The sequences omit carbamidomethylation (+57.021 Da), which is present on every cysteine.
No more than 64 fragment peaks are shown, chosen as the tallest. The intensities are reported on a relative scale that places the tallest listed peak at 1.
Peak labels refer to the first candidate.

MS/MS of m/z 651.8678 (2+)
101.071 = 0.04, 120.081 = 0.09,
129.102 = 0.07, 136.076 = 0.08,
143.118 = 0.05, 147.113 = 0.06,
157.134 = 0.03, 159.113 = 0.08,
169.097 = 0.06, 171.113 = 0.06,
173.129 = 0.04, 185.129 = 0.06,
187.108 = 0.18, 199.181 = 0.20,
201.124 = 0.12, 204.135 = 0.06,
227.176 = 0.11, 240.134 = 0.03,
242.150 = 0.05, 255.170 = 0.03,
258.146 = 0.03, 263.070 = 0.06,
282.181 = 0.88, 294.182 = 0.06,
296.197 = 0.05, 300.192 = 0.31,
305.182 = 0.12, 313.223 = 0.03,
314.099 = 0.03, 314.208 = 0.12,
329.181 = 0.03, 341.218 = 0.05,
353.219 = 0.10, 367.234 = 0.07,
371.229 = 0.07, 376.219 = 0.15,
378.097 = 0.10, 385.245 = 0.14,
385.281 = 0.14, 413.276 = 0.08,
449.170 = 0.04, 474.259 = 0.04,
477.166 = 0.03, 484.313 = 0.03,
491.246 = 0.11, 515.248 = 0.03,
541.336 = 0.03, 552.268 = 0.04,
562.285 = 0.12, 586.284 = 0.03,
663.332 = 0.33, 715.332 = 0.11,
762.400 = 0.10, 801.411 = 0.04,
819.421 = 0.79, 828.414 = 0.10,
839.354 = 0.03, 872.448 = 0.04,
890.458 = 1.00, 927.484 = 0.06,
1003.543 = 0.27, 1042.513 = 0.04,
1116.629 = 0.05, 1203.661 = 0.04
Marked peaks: y10 890.458, b3-H2O 282.181, y9 819.421, y7 663.332, b3 300.192, y11 1003.543, int(LI-CO) 199.181, b2 187.108, y4 376.219, int(SLIA) 385.245, a4 385.281, y3 305.182, int(SL) 201.124, y6 562.285, int(SLI) 314.208, y5 491.246, int(LI) 227.176, y8 762.400, b4 413.276, a2 159.113, y1-H2O 129.102, int(IA) 185.129, y2 204.135, y1 147.113, b2-H2O 169.097, int(IAG) 242.150, int(SLI-H2O) 296.197, int(IAGV) 341.218, y12 1116.629, int(SL-CO) 173.129, y10-H2O 872.448, y13 1203.661, y9-H2O 801.411, int(AGVT) 329.181, int(GVT-H2O) 240.134, int(IA-CO) 157.134, b6 541.336, int(GVT) 258.146, b5 484.313
Proposed sequence: VSLIAGVTADATGK (confidence 99%)
Protein's organism: Cupriavidus necator
Order not shown by the fragments: none

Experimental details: The analysed material came from Cupriavidus necator H16. The sample: strain: H16 (DSM 428); genome: GCA_000009285.2; material: whole cells; setting: chemostat steady state; medium: minimal medium, ammonium limitation (fructose carbon source); dilution rate: 0.25 per hour. The protease used was trypsin. The measurements used Q Exactive HF as the mass spectrometer and HCD for fragmentation.